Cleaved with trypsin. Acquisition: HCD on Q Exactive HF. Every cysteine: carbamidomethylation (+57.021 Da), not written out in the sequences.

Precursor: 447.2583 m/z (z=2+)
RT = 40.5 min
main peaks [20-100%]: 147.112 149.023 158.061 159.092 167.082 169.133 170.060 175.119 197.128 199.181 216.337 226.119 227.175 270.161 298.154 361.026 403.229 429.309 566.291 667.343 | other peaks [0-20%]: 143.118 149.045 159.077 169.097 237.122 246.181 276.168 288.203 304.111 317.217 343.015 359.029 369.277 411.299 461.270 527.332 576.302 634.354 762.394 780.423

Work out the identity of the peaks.
y1+ (175.119) | y3+ (403.229) | y4+ (566.291) | y5+ (667.343) | y6+ (780.423) | b2+ (227.175) | a2+ (199.181)

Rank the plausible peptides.
LLTYLDR
Est. probability: 0.98